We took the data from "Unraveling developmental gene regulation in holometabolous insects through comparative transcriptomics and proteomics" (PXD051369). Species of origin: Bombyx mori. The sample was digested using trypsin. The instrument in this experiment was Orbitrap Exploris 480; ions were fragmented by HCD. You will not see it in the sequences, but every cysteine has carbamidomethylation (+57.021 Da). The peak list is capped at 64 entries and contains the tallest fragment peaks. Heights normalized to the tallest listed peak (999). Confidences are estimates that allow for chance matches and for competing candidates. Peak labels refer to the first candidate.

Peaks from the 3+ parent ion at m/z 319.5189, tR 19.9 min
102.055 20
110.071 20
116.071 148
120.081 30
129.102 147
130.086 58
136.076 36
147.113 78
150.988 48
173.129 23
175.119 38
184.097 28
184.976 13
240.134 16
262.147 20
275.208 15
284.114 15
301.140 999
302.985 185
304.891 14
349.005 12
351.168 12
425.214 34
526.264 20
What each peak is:
102.055,immonium E
129.102,y1-H2O
130.086,y1-NH3
147.113,y1
240.134,b2
275.208,y2
351.168,b3-H2O
Best candidate: [Gln->pyro-Glu]-QKEEALKK, probability 90%
PTMs: cyclisation to pyroglutamate on the N-terminus | Elemental formula: C42H73N11O14 | Share of listed intensity explained: 17% | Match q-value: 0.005 | Order not fixed by the main ion series: Q1-K2, E3-L6